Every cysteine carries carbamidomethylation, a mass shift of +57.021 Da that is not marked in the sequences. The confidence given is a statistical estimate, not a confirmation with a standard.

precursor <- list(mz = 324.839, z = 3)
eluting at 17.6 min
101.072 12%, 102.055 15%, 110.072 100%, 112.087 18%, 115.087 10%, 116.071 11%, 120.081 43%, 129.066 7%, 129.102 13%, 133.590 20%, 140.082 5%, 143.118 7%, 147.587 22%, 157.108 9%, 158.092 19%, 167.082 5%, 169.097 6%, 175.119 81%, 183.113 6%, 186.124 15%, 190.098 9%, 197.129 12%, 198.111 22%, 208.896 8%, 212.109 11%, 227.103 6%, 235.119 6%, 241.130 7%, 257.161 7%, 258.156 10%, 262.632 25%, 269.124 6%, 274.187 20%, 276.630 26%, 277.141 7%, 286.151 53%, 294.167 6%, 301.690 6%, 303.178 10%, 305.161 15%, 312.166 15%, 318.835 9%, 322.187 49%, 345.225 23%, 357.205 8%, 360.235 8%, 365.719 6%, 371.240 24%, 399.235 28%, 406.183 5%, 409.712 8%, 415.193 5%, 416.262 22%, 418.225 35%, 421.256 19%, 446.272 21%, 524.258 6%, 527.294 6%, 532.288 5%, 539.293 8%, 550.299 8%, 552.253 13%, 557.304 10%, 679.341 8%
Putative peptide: HREEVFR 0.99
PTMs: none; Chemical formula: C42H65N15O12; Explained intensity: 58%; Backbone bonds with an ion: 6 of 6; Precursor neutral mass: 971.495 Da; Residues the ladder does not order: none
Ions assigned:
- 102.06: immonium E
- 110.07: immonium H
- 112.09: immonium R-NH3
- 120.08: immonium F
- 147.59: b2^2
- 157.11: y1-H2O
- 158.09: y1-NH3
- 175.12: y1
- 212.11: b3^2
- 258.16: int RE-CO
- 276.63: b4^2
- 277.14: b2-NH3
- 286.15: int RE
- 294.17: b2
- 305.16: y2-NH3
- 318.84: precursor-H2O^3
- 322.19: y2
- 406.18: b3-NH3
- 409.71: y6-NH3^2
- 415.19: int REE
- 418.23: y6^2
- 421.26: y3
- 524.26: a4
- 532.29: y4-H2O
- 550.30: y4
- 552.25: b4
- 679.34: y5

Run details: The biological source of the sample is Macrostomum lignano. The sample: strain: DV1. The proteins were cleaved with trypsin. Setup: Q Exactive, HCD.